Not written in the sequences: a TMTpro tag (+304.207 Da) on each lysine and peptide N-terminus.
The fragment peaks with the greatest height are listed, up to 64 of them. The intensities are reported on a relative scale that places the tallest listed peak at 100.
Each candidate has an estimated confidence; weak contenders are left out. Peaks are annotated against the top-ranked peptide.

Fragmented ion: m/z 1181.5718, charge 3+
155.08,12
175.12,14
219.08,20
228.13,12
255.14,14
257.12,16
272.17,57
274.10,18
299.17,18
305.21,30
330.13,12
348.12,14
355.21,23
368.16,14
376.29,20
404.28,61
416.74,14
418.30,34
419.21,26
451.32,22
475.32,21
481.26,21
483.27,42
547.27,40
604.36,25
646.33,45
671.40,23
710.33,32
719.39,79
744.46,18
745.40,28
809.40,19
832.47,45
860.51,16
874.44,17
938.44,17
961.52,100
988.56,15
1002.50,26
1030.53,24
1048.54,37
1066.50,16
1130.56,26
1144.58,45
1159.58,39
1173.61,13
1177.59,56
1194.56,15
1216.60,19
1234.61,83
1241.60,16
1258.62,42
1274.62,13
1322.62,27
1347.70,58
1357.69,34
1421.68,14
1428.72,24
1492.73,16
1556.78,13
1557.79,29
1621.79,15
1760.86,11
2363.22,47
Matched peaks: 961.52 [b6] | 1234.61 [b9] | 719.39 [b4] | 404.28 [b1] | 1347.70 [b10] | 272.17 [y2] | 1177.59 [b8] | 646.33 [y6-CH4SO] | 832.47 [b5] | 483.27 [y5-CH4SO] | 1258.62 [y11-CH4SO] | 547.27 [y5] | 1159.58 [b8-H2O] | 1048.54 [b7] | 1357.69 [y12-CH4SO] | 710.33 [y6] | 305.21 [tag ion] | 745.40 [y7-CH4SO] | 1322.62 [y11] | 1130.56 [y10-CH4SO] | 419.21 [y3] | 1002.50 [y9-CH4SO] | 604.36 [b3] | 1030.53 [b7-H2O] | 1428.72 [y13-CH4SO] | 355.21 [y3-CH4SO] | 475.32 [b2] | 219.08 [internal-M[Oxidation]A] | 376.29 [a1] | 809.40 [y7] | 1216.60 [b9-H2O] | 299.17 [internal-VQA] | 274.10 [internal-SEG] | 938.44 [y8] | 874.44 [y8-CH4SO] | 1066.50 [y9] | 257.12 [internal-QQ] | 1492.73 [y13] | 1194.56 [y10] | 175.12 [y1] | 1421.68 [y12] | 348.12 [internal-M[Oxidation]AE] | 255.14 [y2-NH3] | 1556.78 [y14-CH4SO] | 228.13 [internal-VQ] | 330.13 [internal-AEE]
Best match: VAEDLESEGLM[Oxidation]AEEVQAVQQQEVYGAM[Oxidation]PR, probability 0.99
Modifications: oxidation on M11 and oxidation on M27 | Molecular formula: C143[13C]7H241N37[15N]2O55S2 | Share of listed intensity explained: 79% | Bond coverage: 22 of 28 | Species: Mus musculus | Order not shown by the fragments: M11-Q16, G25-A26

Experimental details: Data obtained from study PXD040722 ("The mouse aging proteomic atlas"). The sample derives from Mus musculus. Sample conditions: strain: C57BL/6J; genotype: wild type; mixed in run: ages 6, 15, 24 and 30 months. The proteins underwent trypsin digestion. The experiment used Orbitrap Fusion Lumos as its mass spectrometer.